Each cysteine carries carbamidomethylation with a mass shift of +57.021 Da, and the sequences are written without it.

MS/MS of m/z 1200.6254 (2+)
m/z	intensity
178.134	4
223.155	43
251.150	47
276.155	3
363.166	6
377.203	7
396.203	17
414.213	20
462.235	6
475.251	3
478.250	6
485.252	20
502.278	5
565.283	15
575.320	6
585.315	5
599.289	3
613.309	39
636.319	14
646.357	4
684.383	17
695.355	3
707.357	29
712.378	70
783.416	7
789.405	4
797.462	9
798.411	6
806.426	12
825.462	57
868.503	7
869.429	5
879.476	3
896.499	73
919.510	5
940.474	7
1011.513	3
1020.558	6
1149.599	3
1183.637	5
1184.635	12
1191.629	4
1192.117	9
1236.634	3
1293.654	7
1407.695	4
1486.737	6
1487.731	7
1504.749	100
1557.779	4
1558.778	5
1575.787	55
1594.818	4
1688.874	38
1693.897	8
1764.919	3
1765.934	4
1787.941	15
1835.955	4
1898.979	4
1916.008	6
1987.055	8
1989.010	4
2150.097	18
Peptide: HIYAQVIAPNGSETLVAASTTEK - 99%
PTMs: none
Cleavages seen: 20 of 22
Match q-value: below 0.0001
Taxon: Photorhabdus laumondii
Neutral mass: 2399.236 Da
Stretches of unproven order: H1-I2, E22-K23
Peak identities: 223.155 a2; 251.150 b2; 276.155 y2; 363.166 YAQ internal; 377.203 y3; 396.203 b3-18; 414.213 b3; 462.235 YAQV internal; 478.250 y4; 485.252 b4; 565.283 y5; 585.315 a5; 613.309 b5; 636.319 y6; 684.383 a6; 695.355 b6-17; 707.357 y7; 712.378 b6; 789.405 y8-17; 797.462 a7; 806.426 y8; 825.462 b7; 868.503 a8; 879.476 b8-17; 896.499 b8; 919.510 y9; 1020.558 y10; 1149.599 y11; 1191.629 precursor-18^2; 1192.117 precursor-17^2; 1236.634 y12; 1293.654 y13; 1407.695 y14; 1486.737 y15-18; 1487.731 y15-17; 1504.749 y15; 1557.779 y16-18; 1558.778 y16-18 13C; 1575.787 y16; 1594.818 b15; 1688.874 y17; 1693.897 b16; 1764.919 b17; 1765.934 b17 13C; 1787.941 y18; 1835.955 b18; 1898.979 y19-17; 1916.008 y19; 2150.097 y21

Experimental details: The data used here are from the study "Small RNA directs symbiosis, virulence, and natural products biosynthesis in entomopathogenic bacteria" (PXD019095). The sample analysed here came from Photorhabdus laumondii. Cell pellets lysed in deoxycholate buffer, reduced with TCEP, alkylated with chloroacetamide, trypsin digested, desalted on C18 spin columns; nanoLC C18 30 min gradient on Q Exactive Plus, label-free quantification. Protease used: trypsin.